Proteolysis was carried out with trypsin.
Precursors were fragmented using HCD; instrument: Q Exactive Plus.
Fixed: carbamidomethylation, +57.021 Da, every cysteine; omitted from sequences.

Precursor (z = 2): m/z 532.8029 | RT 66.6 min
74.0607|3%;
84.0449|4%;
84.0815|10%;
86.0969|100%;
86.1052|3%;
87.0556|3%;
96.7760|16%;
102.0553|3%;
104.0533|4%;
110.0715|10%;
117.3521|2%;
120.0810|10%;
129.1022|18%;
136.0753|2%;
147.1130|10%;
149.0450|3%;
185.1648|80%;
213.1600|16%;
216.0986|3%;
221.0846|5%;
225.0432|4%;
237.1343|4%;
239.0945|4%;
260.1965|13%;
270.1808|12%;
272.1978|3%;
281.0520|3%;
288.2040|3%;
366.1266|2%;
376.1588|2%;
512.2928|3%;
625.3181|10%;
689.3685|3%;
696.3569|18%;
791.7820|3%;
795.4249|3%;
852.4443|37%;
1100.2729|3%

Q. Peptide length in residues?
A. Residues: 10.

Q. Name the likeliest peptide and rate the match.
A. VIGVASYDLK
Confidence: 99%

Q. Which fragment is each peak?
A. K-NH3 immonium 84.0815; L/I immonium 86.0969; y_1-H2O 129.1022; Y immonium 136.0753; y_1 147.1130; a_2 185.1648; b_2 213.1600; y_2 260.1965; b_3 270.1808; int(SYD) 366.1266; y_5 625.3181; y_6 696.3569; y_7 795.4249; y_8 852.4443

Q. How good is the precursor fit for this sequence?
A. Theoretical m/z = 532.8030, thus error = -0.1 ppm.

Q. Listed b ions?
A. b2 and b3.